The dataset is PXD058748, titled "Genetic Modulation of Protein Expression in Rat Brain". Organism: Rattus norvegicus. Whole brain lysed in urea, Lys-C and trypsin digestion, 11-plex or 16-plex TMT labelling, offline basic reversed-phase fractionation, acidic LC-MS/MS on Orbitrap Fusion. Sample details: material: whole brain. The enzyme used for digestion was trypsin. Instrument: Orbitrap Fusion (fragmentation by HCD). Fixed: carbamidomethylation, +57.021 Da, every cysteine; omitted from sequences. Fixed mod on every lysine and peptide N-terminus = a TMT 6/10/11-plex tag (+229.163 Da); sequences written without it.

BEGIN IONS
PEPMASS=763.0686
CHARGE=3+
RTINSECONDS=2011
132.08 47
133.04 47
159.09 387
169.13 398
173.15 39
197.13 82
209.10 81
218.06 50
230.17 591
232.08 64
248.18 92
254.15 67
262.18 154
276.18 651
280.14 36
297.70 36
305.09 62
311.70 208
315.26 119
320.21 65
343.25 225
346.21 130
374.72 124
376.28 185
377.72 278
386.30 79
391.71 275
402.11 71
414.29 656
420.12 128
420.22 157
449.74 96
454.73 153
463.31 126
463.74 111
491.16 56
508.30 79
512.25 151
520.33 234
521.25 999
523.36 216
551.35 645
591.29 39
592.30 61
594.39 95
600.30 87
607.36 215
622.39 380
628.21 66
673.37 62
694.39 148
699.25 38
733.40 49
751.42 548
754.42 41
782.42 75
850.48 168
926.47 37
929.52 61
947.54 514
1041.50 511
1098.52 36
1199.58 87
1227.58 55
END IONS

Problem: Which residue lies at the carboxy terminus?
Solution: Lysine, K.

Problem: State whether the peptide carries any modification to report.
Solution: No, nothing to report.

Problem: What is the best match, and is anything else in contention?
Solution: LAHACGSDWIPVGSSGSK
Confidence: high, 99%

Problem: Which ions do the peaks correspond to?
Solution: 376.28 is y1; 463.31 is y2; 520.33 is y3; 607.36 is y4; 694.39 is y5; 751.42 is y6; 850.48 is y7; 947.54 is y8; 343.25 is b1; 414.29 is b2; 551.35 is b3; 276.18 is b3^2; 622.39 is b4; 311.70 is b4^2; 782.42 is b5; 391.71 is b5^2; 420.22 is b6^2; 926.47 is b7; 463.74 is b7^2; 1041.50 is b8; 521.25 is b8^2; 1227.58 is b9; 733.40 is y6-H2O; 929.52 is y8-H2O; 454.73 is b7-H2O^2; 512.25 is b8-H2O^2; 315.26 is a1; 386.30 is a2; 523.36 is a3; 594.39 is a4; 754.42 is a5; 1199.58 is a9; 169.13 is int PV-CO; 197.13 is int PV; 209.10 is int AH; 218.06 is int CG; 232.08 is int AC; 254.15 is int PVG; 280.14 is int AHA; 305.09 is int CGS; 420.12 is int CGSD; 133.04 is immonium C(cam); 159.09 is immonium W; 230.17 is tag ion

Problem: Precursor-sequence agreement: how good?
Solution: The error is +0.3 ppm, given a calculated m/z of 763.0684.

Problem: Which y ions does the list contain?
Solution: y1, y2, y3, y4, y5, y6, y7 and y8.